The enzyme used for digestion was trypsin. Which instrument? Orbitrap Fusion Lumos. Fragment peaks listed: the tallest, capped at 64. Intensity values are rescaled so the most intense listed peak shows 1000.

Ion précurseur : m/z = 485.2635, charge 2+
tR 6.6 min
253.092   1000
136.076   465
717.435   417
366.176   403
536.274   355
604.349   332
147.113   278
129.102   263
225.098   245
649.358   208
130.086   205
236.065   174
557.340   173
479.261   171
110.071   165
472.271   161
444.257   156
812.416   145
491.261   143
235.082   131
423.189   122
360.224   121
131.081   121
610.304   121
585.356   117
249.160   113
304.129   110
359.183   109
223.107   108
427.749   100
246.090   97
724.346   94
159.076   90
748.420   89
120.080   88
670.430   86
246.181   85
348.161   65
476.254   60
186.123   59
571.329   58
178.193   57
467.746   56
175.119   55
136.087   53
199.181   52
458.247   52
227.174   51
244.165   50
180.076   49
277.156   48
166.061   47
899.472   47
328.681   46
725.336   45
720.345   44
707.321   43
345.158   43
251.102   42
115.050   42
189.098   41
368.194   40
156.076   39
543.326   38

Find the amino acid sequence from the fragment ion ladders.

The neutral mass of the precursor (m/z 485.2635, 2+) is 968.512 Da.

The y ions, taken from the C-terminus, build up from water plus a proton (19.018):
y1 147.113: +128.095 = K
y2 246.181: +99.068 = V
y3 360.224: +114.043 = N
y4 491.261: +131.037 = M
y5 604.349: +113.088 = L/I
y6 717.435: +113.086 = L/I
From the final y ion to the whole peptide (MH+): 252.08 = perhaps D + H (order unknown)

Starting from a proton (1.007), the b series reads from the N-terminus:
b2 253.092: +252.085 = perhaps D + H (order unknown)
b3 366.176: +113.084 = L/I
b4 479.261: +113.085 = L/I
b5 610.304: +131.043 = M
b6 724.346: +114.042 = N
Remainder from the last b ion to MH+ minus water: 227.16 = perhaps K + V (order unknown)

Result: [252.085]LLMNVK, incomplete where a mass is shown. Any L could be I.

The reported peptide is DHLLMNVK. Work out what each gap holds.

DH accounts for the 252.085 gap (calc. 252.086).
Peptide mass: 968.511 Da (calculated).

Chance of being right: 0.99
Assignments:
m/z 110.071: imm(H)
m/z 129.102: y1-18
m/z 130.086: y1-17
m/z 147.113: y1
m/z 199.181: int. LL-28
m/z 225.098: a2
m/z 227.174: int. LL
m/z 235.082: b2-18
m/z 246.090: int. MN
m/z 246.181: y2
m/z 253.092: b2
m/z 345.158: int. MNV
m/z 360.224: y3
m/z 366.176: b3
m/z 427.749: y7^2
m/z 476.254: prec-18^2
m/z 479.261: b4
m/z 491.261: y4
m/z 604.349: y5
m/z 610.304: b5
m/z 707.321: b6-17
m/z 717.435: y6
m/z 724.346: b6